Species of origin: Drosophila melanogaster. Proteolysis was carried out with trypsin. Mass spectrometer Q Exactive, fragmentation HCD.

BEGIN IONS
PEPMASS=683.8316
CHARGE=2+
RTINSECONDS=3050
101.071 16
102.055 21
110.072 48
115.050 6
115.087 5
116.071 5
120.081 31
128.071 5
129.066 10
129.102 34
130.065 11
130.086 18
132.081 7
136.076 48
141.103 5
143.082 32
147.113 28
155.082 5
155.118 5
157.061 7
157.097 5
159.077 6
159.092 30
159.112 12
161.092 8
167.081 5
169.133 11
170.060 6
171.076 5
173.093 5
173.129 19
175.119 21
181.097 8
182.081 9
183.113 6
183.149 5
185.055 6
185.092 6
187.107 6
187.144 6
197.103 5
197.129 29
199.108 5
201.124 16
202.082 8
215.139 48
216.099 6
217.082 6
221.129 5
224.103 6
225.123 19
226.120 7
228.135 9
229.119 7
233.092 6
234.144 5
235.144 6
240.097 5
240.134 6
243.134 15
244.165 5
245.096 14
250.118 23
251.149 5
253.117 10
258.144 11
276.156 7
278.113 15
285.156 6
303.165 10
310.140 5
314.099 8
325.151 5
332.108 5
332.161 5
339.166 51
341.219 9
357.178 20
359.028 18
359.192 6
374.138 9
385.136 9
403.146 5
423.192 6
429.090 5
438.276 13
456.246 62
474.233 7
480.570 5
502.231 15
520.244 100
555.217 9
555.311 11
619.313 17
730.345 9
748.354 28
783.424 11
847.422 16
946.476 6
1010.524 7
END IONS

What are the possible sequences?
ELNYVEVPM[Oxidation]EK
Est. probability: 99%

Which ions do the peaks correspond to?
- 102.055: a1
- 129.102: y1-18
- 130.086: y1-17
- 136.076: Imm-Y
- 147.113: y1
- 215.139: a2
- 225.123: b2-18
- 243.134: b2
- 258.144: y2-18
- 276.156: y2
- 339.166: b3-18
- 357.178: b3
- 359.192: y3-64
- 374.138: internal PM[Oxidation]E
- 423.192: y3
- 456.246: y4-64
- 502.231: b4-18
- 520.244: b4
- 555.311: y5-64
- 619.313: b5
- 730.345: b6-18
- 748.354: b6
- 783.424: y7-64
- 847.422: b7

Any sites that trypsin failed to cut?
None.

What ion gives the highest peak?
What appears at m/z 520.244 is b4, namely the first 4 residues (ELNY), charge 1+.